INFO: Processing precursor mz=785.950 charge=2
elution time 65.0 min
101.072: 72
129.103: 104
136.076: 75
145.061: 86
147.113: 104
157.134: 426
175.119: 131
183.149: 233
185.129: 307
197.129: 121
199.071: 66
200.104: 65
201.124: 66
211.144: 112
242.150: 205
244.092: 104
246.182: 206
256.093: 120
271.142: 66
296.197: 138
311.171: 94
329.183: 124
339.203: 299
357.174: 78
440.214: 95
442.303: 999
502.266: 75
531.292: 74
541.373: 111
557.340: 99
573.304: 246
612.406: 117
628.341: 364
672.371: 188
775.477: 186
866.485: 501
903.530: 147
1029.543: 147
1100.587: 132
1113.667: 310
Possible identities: {"ALGSEPIQYAVPVVK": 0.99}
Backbone bonds with an ion: 11 of 14
Source protein: Unconventional myosin-Ic (MYO1C, O00159)
Residues: 913-927
Observed mass: 1569.885 Da
What each peak is:
101.072	Imm-Q
129.103	y1-H2O
136.076	Imm-Y
145.061	int(GS)
147.113	y1
157.134	a2
183.149	int(PI-CO)
185.129	b2
197.129	int(VP)
211.144	int(PI)
242.150	b3
246.182	y2
296.197	int(VPV)
311.171	b4-H2O
329.183	b4
339.203	int(PIQ)
440.214	b5-H2O
442.303	y4
502.266	int(PIQY)
541.373	y5
557.340	y10^2
573.304	int(PIQYA)
612.406	y6
672.371	int(PIQYAV)
775.477	y7
903.530	y8
1113.667	y10

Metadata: The biological source of the sample is Homo sapiens. Frag. method: HCD.